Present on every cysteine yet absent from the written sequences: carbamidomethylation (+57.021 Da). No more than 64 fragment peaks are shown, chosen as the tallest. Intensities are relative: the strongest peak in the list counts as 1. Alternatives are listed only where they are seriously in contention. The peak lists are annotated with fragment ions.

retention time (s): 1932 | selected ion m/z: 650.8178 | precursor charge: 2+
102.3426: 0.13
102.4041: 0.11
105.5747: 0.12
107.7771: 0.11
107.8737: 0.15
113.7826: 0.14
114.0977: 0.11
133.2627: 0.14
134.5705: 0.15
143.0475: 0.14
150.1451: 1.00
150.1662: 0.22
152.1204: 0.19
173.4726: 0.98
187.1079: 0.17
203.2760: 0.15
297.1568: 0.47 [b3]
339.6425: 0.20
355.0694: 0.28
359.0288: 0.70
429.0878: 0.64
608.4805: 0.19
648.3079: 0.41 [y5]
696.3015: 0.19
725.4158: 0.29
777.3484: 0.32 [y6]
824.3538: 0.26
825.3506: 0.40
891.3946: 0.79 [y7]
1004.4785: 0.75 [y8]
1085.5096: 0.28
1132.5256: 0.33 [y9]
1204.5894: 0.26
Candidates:
- PAQINEWTEGR (confidence 0.99)
Mods: none; Formula: C56H85N17O19; Monoisotopic mass: 1299.6208 Da; Precursor mass error: +0.2 ppm; Matched intensity: 29%; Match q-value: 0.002; From protein: Malic enzyme (mae2, B6K1R4); Position in protein: 426-436; Order not fixed by the main ion series: P1-A2, W7-R11

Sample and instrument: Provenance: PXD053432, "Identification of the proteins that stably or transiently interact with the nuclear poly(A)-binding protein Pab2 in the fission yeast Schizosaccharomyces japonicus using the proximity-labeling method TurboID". The biological material was derived from Schizosaccharomyces japonicus. Experimental condition: material: vegetative cells; genotype: parental strain (untagged); treatment: no bait (parental control); extract: streptavidin enrichment of biotinylated proteins. Proteolysis was carried out with trypsin. Instrument: Orbitrap Fusion, HCD.